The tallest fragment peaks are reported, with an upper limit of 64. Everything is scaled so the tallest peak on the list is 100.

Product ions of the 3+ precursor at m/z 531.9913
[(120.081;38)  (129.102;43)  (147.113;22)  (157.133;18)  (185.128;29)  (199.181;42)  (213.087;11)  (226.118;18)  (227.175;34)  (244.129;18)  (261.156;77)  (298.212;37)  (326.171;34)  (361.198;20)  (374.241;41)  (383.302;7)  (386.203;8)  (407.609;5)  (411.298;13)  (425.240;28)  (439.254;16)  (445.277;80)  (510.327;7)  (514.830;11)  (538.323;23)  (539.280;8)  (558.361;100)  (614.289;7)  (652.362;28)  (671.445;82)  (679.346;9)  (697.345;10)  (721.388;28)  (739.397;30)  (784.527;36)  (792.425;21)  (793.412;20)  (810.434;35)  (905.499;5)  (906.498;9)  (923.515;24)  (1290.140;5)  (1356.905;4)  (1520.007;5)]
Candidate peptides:
1. LPDLVNSAILLALNK - 0.98
Modified residues: none; Theoretical neutral mass: 1592.9501 Da; Share of listed intensity explained: 88%; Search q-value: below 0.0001; Source protein: Nuclear pore complex protein Nup133 (Nup133, Q8R0G9); Position in protein: 659-673; Taxon: Mus musculus
Labelled peaks: 129.102 y1-H2O; 147.113 y1; 157.133 internal AI-CO; 185.128 internal AI; 199.181 internal IL-CO; 213.087 internal PD; 227.175 internal IL; 244.129 y2-NH3; 261.156 y2; 298.212 internal AIL; 326.171 b3; 374.241 y3; 386.203 internal NSAI; 411.298 internal AILL; 425.240 internal PDLV; 439.254 b4; 445.277 y4; 510.327 a5; 538.323 b5; 539.280 internal PDLVN; 558.361 y5; 652.362 b6; 671.445 y6; 721.388 b7-H2O; 739.397 b7; 784.527 y7; 792.425 b8-H2O; 793.412 b8-NH3; 810.434 b8; 905.499 b9-H2O; 906.498 b9-NH3; 923.515 b9

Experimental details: The biological source of the sample is Mus musculus. The study asks how the Xist-binding protein SPEN mediates gene silencing during X-chromosome loss of activity in mouse embryos and embryonic stem cells. Proteomics after GFP-trap pull-down from nuclear extracts was used to identify protein partners of SPEN's SPOC domain. Conditions of this sample: material: nuclear extract; extract: GFP-trap immunoprecipitate. For digestion, trypsin was used. How were the spectra acquired? On Q Exactive HF-X, using HCD.